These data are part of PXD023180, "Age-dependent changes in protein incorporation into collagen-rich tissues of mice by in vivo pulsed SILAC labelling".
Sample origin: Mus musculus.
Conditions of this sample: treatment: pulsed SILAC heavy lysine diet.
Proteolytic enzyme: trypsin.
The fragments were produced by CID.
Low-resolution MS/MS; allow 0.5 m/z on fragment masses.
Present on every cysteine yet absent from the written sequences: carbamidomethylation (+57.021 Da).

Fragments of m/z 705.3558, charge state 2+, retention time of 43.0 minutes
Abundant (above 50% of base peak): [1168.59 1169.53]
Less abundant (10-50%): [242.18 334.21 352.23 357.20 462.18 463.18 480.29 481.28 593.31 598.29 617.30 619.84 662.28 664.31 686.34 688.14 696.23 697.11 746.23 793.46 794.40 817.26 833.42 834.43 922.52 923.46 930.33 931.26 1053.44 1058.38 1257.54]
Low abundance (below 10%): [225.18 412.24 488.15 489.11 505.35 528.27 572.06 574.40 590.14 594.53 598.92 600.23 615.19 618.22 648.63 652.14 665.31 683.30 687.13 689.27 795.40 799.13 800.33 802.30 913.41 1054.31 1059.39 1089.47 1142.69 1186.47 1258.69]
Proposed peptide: LQDMEEALQQAK(+6)
P(correct): 0.99
Modified residues: a heavy SILAC label on K12
Formula: C52[13C]6H98N16O22S
Calculated mass: 1408.6964 Da
Precursor error: +0.5 ppm
Explained intensity: 73%
Protein: Keratin, type II cytoskeletal 1b (Krt77, Q6IFZ6)
Organism: Mus musculus
Precursor neutral mass: 1408.697 Da
Order not shown by the fragments: L1-Q2
Peak annotations:
1168.59: y10
1169.53: y10 isotope
480.29: y4
664.31: y6
593.31: y5
1257.54: b11
793.46: y7
1053.44: y9
922.52: y8
930.33: b8
357.20: b3
242.18: b2
463.18: y4-NH3
617.30: b5
462.18: y4-H2O or y8^2+
352.23: y3
923.46: y8 isotope
794.40: y7 isotope
1058.38: b9
817.26: b7
746.23: b6
696.23: parent-H2O^2+
334.21: y3-H2O
931.26: b8 isotope
481.28: y4 isotope
1258.69: b11 isotope
1186.47: b10
1054.31: y9 isotope
913.41: b8-NH3
618.22: b5 isotope
1059.39: b9 isotope
225.18: b2-NH3
665.31: y6 isotope
488.15: b4
600.23: b5-NH3
800.33: b7-NH3